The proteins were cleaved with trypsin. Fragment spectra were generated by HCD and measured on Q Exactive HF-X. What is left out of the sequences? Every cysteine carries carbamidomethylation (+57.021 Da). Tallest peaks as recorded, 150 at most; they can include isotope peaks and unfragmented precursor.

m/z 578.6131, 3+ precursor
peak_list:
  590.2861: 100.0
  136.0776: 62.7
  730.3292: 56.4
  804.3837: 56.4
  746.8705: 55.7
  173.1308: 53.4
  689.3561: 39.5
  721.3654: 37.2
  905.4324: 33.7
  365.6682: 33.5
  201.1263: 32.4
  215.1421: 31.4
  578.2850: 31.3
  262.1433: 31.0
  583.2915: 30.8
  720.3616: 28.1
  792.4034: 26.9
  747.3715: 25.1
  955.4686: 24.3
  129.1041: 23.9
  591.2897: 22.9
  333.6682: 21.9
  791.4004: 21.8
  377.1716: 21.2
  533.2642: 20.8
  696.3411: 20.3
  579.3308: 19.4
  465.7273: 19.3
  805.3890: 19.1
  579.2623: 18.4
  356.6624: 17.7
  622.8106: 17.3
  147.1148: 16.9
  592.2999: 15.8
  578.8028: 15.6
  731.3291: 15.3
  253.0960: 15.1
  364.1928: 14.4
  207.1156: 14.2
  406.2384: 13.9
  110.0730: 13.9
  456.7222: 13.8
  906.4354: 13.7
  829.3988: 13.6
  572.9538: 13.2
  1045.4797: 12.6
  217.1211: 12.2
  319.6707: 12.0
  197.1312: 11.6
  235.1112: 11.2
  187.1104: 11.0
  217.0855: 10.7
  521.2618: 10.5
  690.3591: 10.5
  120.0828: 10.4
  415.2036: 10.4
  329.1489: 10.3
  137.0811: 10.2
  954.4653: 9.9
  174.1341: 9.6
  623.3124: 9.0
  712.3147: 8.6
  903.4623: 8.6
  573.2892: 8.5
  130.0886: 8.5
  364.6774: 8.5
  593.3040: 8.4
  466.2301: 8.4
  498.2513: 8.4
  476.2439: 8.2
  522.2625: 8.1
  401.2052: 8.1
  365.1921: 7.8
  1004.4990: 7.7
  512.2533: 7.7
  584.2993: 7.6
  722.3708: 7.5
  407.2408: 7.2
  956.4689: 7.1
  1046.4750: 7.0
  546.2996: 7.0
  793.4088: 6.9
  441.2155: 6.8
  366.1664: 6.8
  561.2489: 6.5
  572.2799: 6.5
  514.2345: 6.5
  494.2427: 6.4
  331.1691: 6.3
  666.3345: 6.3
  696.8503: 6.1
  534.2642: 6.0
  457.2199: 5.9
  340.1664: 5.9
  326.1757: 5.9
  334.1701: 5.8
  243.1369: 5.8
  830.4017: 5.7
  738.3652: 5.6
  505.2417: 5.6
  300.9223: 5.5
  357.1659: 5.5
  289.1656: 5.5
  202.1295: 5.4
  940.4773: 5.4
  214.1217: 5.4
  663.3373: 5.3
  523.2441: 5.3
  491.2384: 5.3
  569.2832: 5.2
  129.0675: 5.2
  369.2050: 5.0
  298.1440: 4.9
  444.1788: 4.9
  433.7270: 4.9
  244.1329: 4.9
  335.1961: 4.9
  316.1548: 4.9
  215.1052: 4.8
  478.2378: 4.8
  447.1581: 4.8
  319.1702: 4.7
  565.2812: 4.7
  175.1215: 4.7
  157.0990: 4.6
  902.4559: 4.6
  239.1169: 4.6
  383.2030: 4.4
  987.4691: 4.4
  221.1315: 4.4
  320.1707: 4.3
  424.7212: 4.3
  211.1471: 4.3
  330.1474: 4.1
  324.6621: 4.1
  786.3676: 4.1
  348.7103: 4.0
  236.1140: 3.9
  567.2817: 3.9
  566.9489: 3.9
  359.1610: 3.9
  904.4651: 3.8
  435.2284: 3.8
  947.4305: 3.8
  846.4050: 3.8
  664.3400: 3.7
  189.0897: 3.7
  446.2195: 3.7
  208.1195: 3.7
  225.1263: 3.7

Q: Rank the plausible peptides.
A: TTHTAAM(+15.99)VTDVGGVDDK (confident)

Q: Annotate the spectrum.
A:
590.2861 → y6
730.3292 → b7
804.3837 → y8
173.1308 → internal-VT-CO
689.3561 → y7
905.4324 → y9
365.6682 → b7^2+
201.1263 → internal-VT
262.1433 → y2
583.2915 → b6
129.1041 → y1-H2O
591.2897 → y6 M+1
377.1716 → y3
533.2642 → y5
465.7273 → b9^2+
805.3890 → y8 M+1
356.6624 → b7-H2O^2+
147.1148 → y1
731.3291 → b7 M+1
110.0730 → H immonium
456.7222 → b9-H2O^2+
906.4354 → y9 M+1
829.3988 → b8
1045.4797 → b10
187.1104 → internal-DV-CO
217.0855 → internal-TD
690.3591 → y7 M+1
415.2036 → b8^2+
329.1489 → internal-DVGG
174.1341 → internal-VT-CO M+1
712.3147 → b7-H2O
130.0886 → y1-NH3
466.2301 → b9^2+ M+1
476.2439 → y4
1004.4990 → y10
512.2533 → b5
584.2993 → b6 M+1
1046.4750 → b10 M+1
441.2155 → b4
366.1664 → b7^2+ M+1
572.2799 → y6-H2O
514.2345 → b10-H2O^2+
494.2427 → b5-H2O
666.3345 → b7-CH4SO
534.2642 → y5 M+1
457.2199 → b9-H2O^2+ M+1
340.1664 → b3
830.4017 → b8 M+1
357.1659 → b7-H2O^2+ M+1
202.1295 → internal-VT M+1
214.1217 → internal-VGG
523.2441 → b10^2+
298.1440 → internal-VTD-H2O
244.1329 → y2-H2O
316.1548 → internal-VTD
215.1052 → internal-DV
565.2812 → b6-H2O
157.0990 → internal-VG
239.1169 → internal-TH
987.4691 → y10-NH3
786.3676 → y8-H2O
359.1610 → y3-H2O
189.0897 → y3^2+

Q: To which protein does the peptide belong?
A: BMP family protein (RAK27_06530, A0AAW9JUP6, Carnobacterium maltaromaticum), residues 40 to 56.